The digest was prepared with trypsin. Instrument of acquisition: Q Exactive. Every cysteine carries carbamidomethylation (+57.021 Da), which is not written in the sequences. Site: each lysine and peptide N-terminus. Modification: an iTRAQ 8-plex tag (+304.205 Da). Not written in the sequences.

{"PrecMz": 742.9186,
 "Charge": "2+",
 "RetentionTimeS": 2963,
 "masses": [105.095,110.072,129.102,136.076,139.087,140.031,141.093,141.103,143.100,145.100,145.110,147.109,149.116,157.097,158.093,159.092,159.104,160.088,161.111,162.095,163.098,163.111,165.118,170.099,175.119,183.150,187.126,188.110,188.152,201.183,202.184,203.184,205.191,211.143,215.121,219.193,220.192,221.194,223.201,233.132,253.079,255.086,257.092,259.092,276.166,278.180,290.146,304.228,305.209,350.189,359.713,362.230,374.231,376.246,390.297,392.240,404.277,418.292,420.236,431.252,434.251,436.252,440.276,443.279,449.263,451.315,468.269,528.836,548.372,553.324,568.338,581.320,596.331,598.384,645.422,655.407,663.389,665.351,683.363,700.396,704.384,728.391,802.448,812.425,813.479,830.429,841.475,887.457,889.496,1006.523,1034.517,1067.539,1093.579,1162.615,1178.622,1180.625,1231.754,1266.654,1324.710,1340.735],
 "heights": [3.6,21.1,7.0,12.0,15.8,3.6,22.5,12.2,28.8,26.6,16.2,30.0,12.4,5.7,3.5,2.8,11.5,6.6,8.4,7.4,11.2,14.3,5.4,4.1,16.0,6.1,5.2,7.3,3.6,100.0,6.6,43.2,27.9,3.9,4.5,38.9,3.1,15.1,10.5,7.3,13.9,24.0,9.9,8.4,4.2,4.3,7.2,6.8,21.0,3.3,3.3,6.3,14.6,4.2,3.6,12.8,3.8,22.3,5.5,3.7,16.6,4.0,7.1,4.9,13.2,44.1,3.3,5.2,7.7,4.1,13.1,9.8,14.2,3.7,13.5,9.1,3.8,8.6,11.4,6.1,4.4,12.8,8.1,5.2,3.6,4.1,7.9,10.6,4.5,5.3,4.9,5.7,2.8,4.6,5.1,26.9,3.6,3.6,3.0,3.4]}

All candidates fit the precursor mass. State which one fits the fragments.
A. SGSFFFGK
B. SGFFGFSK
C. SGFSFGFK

C. b and y ions matched: 8 for A, 7 for B and 12 for C.

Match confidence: 99%
Peak identities: {"305.21": "cleaved tag", "392.24": "b1", "431.25": "b2-H2O", "436.25": "y5-H2O++", "449.26": "b2", "451.32": "y1", "568.34": "a3", "596.33": "b3", "598.38": "y2", "655.41": "y3", "665.35": "b4-H2O", "683.36": "b4", "812.43": "b5-H2O", "830.43": "b5", "887.46": "b6", "889.50": "y5", "1006.52": "a7", "1034.52": "b7", "1093.58": "y7"}